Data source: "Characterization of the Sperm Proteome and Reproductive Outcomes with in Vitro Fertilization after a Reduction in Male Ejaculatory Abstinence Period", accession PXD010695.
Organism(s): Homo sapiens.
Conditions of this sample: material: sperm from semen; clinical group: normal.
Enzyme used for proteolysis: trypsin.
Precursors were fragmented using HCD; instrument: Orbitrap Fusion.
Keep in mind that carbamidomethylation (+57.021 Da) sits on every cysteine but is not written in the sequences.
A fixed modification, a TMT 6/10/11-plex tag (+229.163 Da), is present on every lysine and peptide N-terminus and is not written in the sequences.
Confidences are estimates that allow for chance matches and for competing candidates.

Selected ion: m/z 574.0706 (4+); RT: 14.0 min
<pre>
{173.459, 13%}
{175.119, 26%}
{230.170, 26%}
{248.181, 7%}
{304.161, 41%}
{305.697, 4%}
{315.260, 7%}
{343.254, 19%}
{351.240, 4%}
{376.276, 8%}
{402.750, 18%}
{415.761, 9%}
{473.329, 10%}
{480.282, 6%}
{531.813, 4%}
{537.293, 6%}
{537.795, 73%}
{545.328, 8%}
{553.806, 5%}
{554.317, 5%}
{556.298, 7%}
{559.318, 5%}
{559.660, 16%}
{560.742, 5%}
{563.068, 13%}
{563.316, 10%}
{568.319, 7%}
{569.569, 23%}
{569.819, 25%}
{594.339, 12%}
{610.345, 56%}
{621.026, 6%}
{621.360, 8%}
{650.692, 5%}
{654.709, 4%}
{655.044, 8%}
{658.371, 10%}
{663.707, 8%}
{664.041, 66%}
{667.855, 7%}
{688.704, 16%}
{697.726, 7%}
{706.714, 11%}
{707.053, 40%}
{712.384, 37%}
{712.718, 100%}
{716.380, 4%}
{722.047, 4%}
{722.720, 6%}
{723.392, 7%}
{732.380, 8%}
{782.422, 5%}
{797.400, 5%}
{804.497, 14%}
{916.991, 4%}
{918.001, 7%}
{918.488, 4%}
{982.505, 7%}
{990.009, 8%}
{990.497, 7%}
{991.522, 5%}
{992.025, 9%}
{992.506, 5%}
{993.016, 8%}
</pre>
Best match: NKEEDLQSTKEER
Est. probability: 0.99
Mods: only the fixed ones
Chemical formula: C88[13C]12H168N23[15N]3O34
Precursor error: +0.1 ppm
Bonds covered: 10 of 12
Taxon: Homo sapiens
Residues whose order the peaks leave open: S8-K10
Ions assigned:
<pre>
{173.459, 13%} (n/a)
{175.119, 26%} (y1)
{230.170, 26%} (whole tag)
{248.181, 7%} (n/a)
{304.161, 41%} (y2)
{305.697, 4%} (n/a)
{315.260, 7%} (n/a)
{343.254, 19%} (n/a)
{351.240, 4%} (b2^2+)
{376.276, 8%} (n/a)
{402.750, 18%} (n/a)
{415.761, 9%} (b3^2+)
{473.329, 10%} (n/a)
{480.282, 6%} (b4^2+)
{531.813, 4%} (n/a)
{537.293, 6%} (n/a)
{537.795, 73%} (b5^2+)
{545.328, 8%} (n/a)
{553.806, 5%} (y7^2+)
{554.317, 5%} (n/a)
{556.298, 7%} (n/a)
{559.318, 5%} (n/a)
{559.660, 16%} (n/a)
{560.742, 5%} (n/a)
{563.068, 13%} (n/a)
{563.316, 10%} (n/a)
{568.319, 7%} (n/a)
{569.569, 23%} (precursor-H2O^4+)
{569.819, 25%} (precursor-NH3^4+)
{594.339, 12%} (b6^2+)
{610.345, 56%} (y8^2+)
{621.026, 6%} (b10^3+)
{621.360, 8%} (b10^3+ M+1)
{650.692, 5%} (y12^3+)
{654.709, 4%} (n/a)
{655.044, 8%} (n/a)
{658.371, 10%} (b7^2+)
{663.707, 8%} (n/a)
{664.041, 66%} (b11^3+)
{667.855, 7%} (y9^2+)
{688.704, 16%} (n/a)
{697.726, 7%} (n/a)
{706.714, 11%} (n/a)
{707.053, 40%} (b12^3+)
{712.384, 37%} (n/a)
{712.718, 100%} (n/a)
{716.380, 4%} (n/a)
{722.047, 4%} (n/a)
{722.720, 6%} (n/a)
{723.392, 7%} (n/a)
{732.380, 8%} (y10^2+)
{782.422, 5%} (n/a)
{797.400, 5%} (n/a)
{804.497, 14%} (n/a)
{916.991, 4%} (n/a)
{918.001, 7%} (n/a)
{918.488, 4%} (n/a)
{982.505, 7%} (n/a)
{990.009, 8%} (n/a)
{990.497, 7%} (n/a)
{991.522, 5%} (n/a)
{992.025, 9%} (n/a)
{992.506, 5%} (n/a)
{993.016, 8%} (n/a)
</pre>